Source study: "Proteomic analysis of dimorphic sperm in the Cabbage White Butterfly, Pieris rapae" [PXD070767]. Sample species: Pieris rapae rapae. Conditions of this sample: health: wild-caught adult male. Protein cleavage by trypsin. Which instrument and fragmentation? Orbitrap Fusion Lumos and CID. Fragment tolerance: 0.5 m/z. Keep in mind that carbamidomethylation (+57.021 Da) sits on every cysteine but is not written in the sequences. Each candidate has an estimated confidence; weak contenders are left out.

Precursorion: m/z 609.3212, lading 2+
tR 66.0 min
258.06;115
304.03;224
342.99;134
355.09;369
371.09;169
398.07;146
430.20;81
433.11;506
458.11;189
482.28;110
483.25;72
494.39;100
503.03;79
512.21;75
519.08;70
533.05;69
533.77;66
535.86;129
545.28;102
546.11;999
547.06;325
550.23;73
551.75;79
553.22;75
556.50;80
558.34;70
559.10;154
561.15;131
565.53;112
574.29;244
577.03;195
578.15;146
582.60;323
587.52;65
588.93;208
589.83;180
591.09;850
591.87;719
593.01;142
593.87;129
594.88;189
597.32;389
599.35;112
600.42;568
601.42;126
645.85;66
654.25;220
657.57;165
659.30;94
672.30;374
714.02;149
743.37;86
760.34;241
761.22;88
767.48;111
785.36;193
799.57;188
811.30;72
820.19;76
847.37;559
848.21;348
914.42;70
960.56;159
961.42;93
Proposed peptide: GAEISTILEER
Confidence: near certain
Mods: none
Calculated monoisotopic mass: 1216.6299 Da
Precursor mass error: -1.7 ppm
Backbone bonds with an ion: 8 of 10
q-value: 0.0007
Protein: ATP synthase subunit alpha (PIBRA_LOCUS6982, A0A9P0TKW2)
Protein positions: 46-56
Order taken from the database: G1-A2, E10-R11
Peak annotations: b_3 (258.06), y_2 (304.03), b_4 (371.09), y_3 (433.11), b_5 (458.11), y_9^2 (545.28), y_4 (546.11), y_4 isotope (547.06), b_6 (559.10), p-H2O^2 (600.42), b_7-H2O (654.25), y_5 (659.30), b_7 (672.30), y_6 (760.34), y_6 isotope (761.22), b_8 (785.36), y_7 (847.37), y_7 isotope (848.21), b_9 (914.42), y_8 (960.56), y_8 isotope (961.42)